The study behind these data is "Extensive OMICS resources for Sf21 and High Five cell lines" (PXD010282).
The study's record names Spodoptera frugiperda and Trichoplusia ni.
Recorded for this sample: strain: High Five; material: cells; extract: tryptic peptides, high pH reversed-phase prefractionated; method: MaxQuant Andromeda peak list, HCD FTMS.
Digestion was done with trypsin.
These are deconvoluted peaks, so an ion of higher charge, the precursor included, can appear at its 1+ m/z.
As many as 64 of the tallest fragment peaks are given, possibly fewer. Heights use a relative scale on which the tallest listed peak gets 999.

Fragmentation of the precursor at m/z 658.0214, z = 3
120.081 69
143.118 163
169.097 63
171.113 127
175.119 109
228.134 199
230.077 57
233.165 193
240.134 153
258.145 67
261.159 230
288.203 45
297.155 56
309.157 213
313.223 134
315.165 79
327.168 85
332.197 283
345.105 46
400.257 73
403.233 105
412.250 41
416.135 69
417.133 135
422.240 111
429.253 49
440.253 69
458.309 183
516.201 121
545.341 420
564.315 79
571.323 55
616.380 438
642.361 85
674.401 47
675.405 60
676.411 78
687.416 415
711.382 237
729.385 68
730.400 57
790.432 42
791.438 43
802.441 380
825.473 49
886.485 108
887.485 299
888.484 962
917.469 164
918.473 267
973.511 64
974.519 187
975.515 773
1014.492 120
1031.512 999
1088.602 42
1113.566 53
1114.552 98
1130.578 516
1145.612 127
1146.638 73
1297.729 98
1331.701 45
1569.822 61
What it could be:
* IFAAPAASIVNDDAASGILR: very high, 99%
Modifications: none | Calculated monoisotopic mass: 1971.0425 Da | Error: -0.1 ppm | Intensity explained: 54% | Bond coverage: 15 of 19 | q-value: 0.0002 | Organism: Trichoplusia ni | Measured neutral mass: 1971.042 Da
Assignments: 175.12 [y1 +R] | 288.20 [y2 +L] | 458.31 [y4 +GI] | 545.34 [y5 +S] | 616.38 [y6 +A] | 687.42 [y7 +A] | 802.44 [y8 +D] | 917.47 [y9 +D] | 1031.51 [y10 +N] | 1130.58 [y11 +V] | 1569.82 [y16] | 261.16 [b2 +IF] | 332.20 [b3 +A] | 403.23 [b4 +A] | 571.32 [b6 +PA] | 642.36 [b7 +A] | 1014.49 [y10-NH3] | 711.38 [b8-H2O] | 233.17 [a2] | 143.12 [internal GI-CO] | 169.10 [internal AP] | 171.11 [internal GI] | 230.08 [internal ND] | 240.13 [internal AAP] | 258.15 [internal SGI] | 327.17 [internal PAAS] | 345.11 [internal NDD] | 440.25 [internal PAASI] | 120.08 [Imm-F]